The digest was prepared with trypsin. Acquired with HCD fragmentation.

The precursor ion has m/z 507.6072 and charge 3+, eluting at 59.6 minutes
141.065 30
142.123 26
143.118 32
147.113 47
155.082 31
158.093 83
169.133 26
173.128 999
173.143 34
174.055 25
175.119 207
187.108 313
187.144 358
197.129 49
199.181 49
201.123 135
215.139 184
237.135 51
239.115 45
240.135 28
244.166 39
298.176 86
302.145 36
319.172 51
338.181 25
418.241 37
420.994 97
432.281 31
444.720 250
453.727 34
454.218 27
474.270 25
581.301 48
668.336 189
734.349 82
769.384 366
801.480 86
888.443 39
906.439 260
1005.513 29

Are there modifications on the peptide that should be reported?
No modification to report.

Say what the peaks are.
175.119 y1 +R; 319.172 y3 +GS; 418.241 y4 +V; 581.301 y5 +Y; 668.336 y6 +S; 769.384 y7 +T; 906.439 y8 +H; 453.727 y8 2+; 1005.513 y9 +V; 201.123 b2 +SL; 158.093 y1-NH3; 302.145 y3-NH3; 444.720 y8-H2O 2+; 173.128 a2; 187.144 LT-CO internal; 197.129 LT-H2O internal; 215.139 LT internal; 237.135 VH internal; 239.115 HT internal; 338.181 TVH internal

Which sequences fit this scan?
SLTLTVHTSYVGSR (prob. 99%)

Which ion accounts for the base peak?
m/z 173.128 is assigned as a2, that is, the first 2 residues (SL), charge 1+, minus CO.